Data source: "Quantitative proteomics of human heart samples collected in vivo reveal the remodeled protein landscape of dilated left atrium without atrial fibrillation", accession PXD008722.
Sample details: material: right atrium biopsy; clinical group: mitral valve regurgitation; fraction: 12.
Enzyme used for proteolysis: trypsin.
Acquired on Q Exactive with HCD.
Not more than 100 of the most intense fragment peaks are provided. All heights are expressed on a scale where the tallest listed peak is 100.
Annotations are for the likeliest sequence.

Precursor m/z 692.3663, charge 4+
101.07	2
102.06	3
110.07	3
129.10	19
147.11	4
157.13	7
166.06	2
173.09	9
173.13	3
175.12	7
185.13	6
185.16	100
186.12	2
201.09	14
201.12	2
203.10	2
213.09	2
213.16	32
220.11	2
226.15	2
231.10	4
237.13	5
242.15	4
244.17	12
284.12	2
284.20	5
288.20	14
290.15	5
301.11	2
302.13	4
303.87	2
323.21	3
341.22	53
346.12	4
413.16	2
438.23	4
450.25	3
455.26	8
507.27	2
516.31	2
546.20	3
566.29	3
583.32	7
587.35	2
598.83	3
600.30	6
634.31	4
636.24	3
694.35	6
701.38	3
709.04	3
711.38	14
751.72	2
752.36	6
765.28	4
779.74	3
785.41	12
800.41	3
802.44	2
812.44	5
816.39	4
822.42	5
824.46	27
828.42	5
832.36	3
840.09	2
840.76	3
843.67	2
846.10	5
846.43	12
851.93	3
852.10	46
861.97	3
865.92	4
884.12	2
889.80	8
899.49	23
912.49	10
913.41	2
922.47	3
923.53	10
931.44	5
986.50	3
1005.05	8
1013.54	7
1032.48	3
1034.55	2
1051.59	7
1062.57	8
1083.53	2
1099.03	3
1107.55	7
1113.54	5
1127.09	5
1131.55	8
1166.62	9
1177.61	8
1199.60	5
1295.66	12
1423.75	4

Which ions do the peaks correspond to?
a2: 185.16
y3: 341.22
y23+++: 852.10
b2: 213.16
y7: 824.46
y1-H2O: 129.10
int(AE): 201.09
y6: 711.38
y21+++: 785.41
y2: 244.17
y11: 1295.66
y16++: 912.49
y8: 923.53
int(AE-CO): 173.09
y10: 1166.62
y21++: 1177.61
y4: 455.26
y19++: 1062.57
y18++: 1005.05
y24+++: 889.80
int(IA-CO): 157.13
y9: 1051.59
y5: 583.32
int(IA): 185.13
y6-NH3: 694.35
y22+++: 828.42
b3: 284.20
y20++: 1127.09
y14++: 812.44
int(LQ): 242.15
int(AET): 302.13
y12: 1423.75
int(TEN[Deamidated]): 346.12
int(ET): 231.10
y4-NH3: 438.23
y1: 147.11
y3-H2O: 323.21
y5-NH3: 566.29
int(TV-CO): 173.13
Imm-E: 102.06
b17++: 922.47
y15++: 861.97
Imm-Q: 101.07
int(TV): 201.12
int(AET-H2O): 284.12
int(GK): 186.12
y2-H2O: 226.15
y20+++: 751.72
int(ET-CO): 203.10
int(ET-H2O): 213.09

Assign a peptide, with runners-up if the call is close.
VIAETEN[Deamidated]GKTVTVKEDQVLQQNPPK [very high, 98%]

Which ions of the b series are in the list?
b2, b3 and b17.

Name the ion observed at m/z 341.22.
The identity of the m/z 341.22 peak is y3: the last 3 residues (PPK), charge 1+.

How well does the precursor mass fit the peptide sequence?
We calculate m/z 692.3685, so the error is -3.1 ppm.